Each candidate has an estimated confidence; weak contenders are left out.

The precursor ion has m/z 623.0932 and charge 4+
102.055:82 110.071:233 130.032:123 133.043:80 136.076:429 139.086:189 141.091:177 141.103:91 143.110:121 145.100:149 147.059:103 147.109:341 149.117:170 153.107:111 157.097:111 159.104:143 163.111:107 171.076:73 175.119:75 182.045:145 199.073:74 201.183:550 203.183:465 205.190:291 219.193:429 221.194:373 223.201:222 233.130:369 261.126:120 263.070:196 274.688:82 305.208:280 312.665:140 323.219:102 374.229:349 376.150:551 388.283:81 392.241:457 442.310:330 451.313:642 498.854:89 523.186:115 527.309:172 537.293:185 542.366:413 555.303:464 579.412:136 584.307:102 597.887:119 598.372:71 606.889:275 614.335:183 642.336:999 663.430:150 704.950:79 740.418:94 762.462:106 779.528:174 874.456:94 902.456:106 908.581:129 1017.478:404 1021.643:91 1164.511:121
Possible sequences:
- [iTRAQ8plex]-SYSPYDM[Oxidation]LESIK[iTRAQ8plex]K[iTRAQ8plex] - near certain, 99%
Modifications: an iTRAQ 8-plex tag on the N-terminus, oxidation on M7, an iTRAQ 8-plex tag on K12 and an iTRAQ 8-plex tag on K13
Elemental formula: C91[13C]21H181N24[15N]3O33S
Mass error: -8.6 ppm
Bonds covered: 11 of 12
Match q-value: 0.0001
Order taken from the database: P4-Y5
Fragment matches: imm E = 102.055; imm Y = 136.076; tag ion = 305.208; internal PYD = 376.150; b1+ = 392.241; y2++ = 442.310; y1+ = 451.313; y3++ = 498.854; internal PYDM[Oxidation] = 523.186; a2+ = 527.309; b2-H2O+ = 537.293; y4++ = 542.366; b2+ = 555.303; y5-H2O++ = 597.887; y5-NH3++ = 598.372; y5++ = 606.889; a3+ = 614.335; b3+ = 642.336; y6++ = 663.430; internal ESIK[iTRAQ8plex] = 762.462; a5+ = 874.456; b5+ = 902.456; b6+ = 1017.478; b7+ = 1164.511

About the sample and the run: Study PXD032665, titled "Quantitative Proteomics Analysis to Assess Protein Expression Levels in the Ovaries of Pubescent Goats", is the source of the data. The sample comes from Capra hircus. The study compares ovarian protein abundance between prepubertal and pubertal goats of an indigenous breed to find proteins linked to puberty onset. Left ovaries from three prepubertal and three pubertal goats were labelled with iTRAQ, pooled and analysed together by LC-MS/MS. The sample: strain: Anhui white goat; material: ovary; itraq mix: prepubertal and pubertal ovaries. Enzyme: trypsin. The peptides were measured on Q Exactive HF.